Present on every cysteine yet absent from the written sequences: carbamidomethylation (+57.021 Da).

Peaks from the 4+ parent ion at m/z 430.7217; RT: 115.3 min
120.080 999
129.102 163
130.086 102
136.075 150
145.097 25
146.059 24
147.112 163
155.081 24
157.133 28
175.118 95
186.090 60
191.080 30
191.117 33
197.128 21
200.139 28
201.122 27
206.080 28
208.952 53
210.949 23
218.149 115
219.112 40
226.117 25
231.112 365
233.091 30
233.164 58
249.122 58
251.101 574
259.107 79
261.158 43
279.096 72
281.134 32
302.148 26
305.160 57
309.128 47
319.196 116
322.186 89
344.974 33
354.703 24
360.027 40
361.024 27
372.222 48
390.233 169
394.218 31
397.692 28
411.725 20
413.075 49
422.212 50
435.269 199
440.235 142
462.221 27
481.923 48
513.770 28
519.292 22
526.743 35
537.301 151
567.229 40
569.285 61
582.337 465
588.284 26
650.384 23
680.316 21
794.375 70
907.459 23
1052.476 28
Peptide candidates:
- EFGGGHIKDEIFATAK (prob. 90%)
Mods: none; Molecular formula: C78H118N20O24; Calculated mass: 1718.8628 Da; Backbone bonds with an ion: 7 of 15; Species: Sparus aurata; Measured neutral mass: 1718.858 Da
Peak identities: 120.08 = imm F | 129.10 = y1-H2O | 130.09 = y1-NH3 | 147.11 = y1 | 200.14 = y2-H2O | 201.12 = y2-NH3 | 218.15 = y2 | 249.12 = a2 | 259.11 = b2-H2O | 309.13 = GGGH internal | 319.20 = y3 | 372.22 = y4-H2O | 390.23 = y4 | 462.22 = b9-H2O^2 | 481.92 = y14^3 | 519.29 = y5-H2O | 526.74 = b10-H2O^2 | 537.30 = y5 | 567.23 = b6-H2O | 650.38 = y6 | 680.32 = b7-H2O | 1052.48 = b10-H2O

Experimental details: The sample was obtained from Sparus aurata. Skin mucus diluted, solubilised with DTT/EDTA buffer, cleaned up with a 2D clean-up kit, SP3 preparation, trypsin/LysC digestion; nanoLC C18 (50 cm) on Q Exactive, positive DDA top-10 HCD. Sample details: material: skin mucus; treatment: hypoxia. The peptides come from proteins digested with trypsin. The mass spectrometer used for acquisition was Q Exactive.